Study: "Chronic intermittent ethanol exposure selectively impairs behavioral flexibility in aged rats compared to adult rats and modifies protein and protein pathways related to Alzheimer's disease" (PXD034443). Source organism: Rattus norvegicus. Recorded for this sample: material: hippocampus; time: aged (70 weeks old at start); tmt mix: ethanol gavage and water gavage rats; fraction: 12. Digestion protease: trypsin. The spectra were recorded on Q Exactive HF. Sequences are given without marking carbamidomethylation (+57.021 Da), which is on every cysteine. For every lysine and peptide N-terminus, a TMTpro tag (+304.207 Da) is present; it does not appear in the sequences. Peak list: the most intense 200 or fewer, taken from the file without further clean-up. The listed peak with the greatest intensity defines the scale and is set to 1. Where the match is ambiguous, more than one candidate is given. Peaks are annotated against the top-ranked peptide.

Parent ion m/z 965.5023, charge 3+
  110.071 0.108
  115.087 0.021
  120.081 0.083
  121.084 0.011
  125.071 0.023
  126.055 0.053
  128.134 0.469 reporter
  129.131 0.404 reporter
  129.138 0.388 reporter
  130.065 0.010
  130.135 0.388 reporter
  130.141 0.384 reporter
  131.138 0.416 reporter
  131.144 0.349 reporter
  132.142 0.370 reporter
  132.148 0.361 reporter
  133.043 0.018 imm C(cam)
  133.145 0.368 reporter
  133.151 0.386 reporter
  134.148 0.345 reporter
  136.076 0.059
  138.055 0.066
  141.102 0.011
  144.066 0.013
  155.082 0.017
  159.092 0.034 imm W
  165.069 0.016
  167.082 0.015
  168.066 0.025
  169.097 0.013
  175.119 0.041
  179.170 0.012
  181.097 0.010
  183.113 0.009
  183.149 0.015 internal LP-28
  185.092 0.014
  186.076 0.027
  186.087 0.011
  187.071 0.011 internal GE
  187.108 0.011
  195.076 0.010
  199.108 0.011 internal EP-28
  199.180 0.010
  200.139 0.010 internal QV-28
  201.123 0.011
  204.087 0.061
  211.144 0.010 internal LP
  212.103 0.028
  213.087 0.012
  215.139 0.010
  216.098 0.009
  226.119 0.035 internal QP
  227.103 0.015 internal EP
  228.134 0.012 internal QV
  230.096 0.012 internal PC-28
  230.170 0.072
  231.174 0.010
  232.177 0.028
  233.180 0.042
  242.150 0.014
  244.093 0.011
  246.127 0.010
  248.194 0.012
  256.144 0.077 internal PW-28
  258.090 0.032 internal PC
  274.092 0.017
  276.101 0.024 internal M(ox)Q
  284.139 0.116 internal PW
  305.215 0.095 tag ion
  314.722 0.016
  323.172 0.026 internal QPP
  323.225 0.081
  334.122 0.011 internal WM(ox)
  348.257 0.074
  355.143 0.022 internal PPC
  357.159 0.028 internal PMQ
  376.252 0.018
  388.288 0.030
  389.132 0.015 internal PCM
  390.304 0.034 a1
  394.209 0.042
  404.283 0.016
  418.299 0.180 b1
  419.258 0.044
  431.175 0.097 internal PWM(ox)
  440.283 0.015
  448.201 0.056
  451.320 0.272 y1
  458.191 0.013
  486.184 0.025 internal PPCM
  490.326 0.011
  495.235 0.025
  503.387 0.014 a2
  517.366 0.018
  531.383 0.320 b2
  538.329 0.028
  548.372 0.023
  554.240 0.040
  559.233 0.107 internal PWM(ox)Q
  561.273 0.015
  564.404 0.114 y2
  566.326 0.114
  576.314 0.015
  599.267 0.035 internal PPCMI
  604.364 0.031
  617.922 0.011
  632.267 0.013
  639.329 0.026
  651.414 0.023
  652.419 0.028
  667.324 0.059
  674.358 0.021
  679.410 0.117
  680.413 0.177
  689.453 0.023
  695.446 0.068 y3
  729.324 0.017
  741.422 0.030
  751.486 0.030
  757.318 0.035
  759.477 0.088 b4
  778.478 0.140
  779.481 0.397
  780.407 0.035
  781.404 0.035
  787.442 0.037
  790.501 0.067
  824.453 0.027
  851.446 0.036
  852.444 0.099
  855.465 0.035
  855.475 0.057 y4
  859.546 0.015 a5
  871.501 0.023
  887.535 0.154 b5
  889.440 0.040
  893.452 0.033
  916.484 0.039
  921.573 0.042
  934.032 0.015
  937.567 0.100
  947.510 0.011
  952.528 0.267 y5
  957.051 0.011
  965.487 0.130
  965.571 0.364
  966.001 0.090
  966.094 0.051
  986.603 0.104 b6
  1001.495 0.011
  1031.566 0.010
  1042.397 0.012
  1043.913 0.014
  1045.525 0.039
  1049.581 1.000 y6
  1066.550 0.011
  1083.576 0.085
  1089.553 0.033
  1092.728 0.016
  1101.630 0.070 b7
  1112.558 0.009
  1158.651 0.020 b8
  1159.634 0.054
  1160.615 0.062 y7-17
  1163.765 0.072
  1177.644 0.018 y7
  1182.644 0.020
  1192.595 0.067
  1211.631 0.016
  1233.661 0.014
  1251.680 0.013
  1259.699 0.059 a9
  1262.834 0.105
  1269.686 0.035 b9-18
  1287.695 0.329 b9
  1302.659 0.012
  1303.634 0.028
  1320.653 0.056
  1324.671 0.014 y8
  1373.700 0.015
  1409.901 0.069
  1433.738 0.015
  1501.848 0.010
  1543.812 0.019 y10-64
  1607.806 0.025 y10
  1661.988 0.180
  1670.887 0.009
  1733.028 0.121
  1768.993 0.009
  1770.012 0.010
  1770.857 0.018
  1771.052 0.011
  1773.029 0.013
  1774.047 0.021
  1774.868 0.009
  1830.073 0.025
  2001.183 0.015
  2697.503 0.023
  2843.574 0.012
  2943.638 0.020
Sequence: LLPMQVDGEPWM(ox)QPPCMIK
Match probability: 99%
Molecular formula: C117[13C]14H210N26[15N]4O34S4; Calculated mass: 2893.4860 Da; Precursor mass error: -0.3 ppm; Share of listed intensity explained: 62%; Protein match: Diacylglycerol kinase gamma (Dgkg, P49620); Taxon: Rattus norvegicus; Measured neutral mass: 2893.485 Da